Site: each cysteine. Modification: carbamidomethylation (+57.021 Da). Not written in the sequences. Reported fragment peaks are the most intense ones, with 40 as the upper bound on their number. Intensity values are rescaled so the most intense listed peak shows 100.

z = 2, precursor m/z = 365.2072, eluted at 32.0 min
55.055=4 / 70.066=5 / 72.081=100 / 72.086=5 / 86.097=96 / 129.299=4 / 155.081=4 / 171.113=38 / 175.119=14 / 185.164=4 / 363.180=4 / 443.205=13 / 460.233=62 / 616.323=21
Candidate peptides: {"IGVPGMR": "99%"}
Mods: none; Elemental formula: C31H56N10O8S; Monoisotopic mass: 728.4003 Da; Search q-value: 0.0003; Neutral mass: 728.400 Da
Peak identities:
175.119 → y1
363.180 → y3
460.233 → y4
616.323 → y6
171.113 → b2
443.205 → y4-NH3
155.081 → internal PG
70.066 → imm(P)
72.081 → imm(V)
86.097 → imm(L/I)

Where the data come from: Organism of origin: Microbacterium sp. Experimental condition: strain: HG3. The proteins had been digested by trypsin. Instrument: Q Exactive HF.